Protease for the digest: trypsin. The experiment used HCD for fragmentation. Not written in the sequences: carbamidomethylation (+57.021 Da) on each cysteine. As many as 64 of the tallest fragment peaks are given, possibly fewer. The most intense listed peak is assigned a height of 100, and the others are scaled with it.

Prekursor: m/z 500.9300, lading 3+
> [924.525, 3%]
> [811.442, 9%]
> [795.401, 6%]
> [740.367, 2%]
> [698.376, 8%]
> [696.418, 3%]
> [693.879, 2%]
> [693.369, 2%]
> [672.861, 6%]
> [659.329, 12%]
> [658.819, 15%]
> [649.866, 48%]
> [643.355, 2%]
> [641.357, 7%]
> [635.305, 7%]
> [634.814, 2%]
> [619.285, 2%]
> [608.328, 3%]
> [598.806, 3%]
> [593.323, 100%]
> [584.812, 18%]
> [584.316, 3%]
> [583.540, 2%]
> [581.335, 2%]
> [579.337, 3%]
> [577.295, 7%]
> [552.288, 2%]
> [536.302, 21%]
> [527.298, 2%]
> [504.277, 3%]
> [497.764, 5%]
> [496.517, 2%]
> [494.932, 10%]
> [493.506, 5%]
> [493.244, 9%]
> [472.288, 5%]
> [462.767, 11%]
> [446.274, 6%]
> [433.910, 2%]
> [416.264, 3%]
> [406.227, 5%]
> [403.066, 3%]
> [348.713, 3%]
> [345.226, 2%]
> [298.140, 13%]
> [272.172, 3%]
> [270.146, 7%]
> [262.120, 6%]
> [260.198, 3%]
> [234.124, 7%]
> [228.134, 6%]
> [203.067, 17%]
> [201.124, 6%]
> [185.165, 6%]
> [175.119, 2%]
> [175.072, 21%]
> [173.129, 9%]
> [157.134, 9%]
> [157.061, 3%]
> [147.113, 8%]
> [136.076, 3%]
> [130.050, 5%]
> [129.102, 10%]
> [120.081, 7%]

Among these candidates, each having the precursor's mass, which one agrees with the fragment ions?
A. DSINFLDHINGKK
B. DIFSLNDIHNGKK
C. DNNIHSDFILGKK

A, DSINFLDHINGKK. Ion matches (b and y): 12 for A, 7 for B and 3 for C.

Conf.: fairly confident
Explained peaks: 120.081 (Imm-F), 129.102 (y1-H2O), 147.113 (y1), 173.129 (int. SI-CO), 175.072 (a2), 201.124 (int. SI), 203.067 (b2), 228.134 (int. IN), 234.124 (int. NF-CO), 262.120 (int. NF), 298.140 (b3-H2O), 348.713 (y6++), 406.227 (y7++), 446.274 (y4), 462.767 (y8++), 494.932 (parent-H2O+++), 527.298 (y9-H2O++), 536.302 (y9++), 584.316 (y10-H2O++), 584.812 (y10-NH3++), 593.323 (y10++), 641.357 (y11-NH3++), 649.866 (y11++), 696.418 (y6), 811.442 (y7), 924.525 (y8)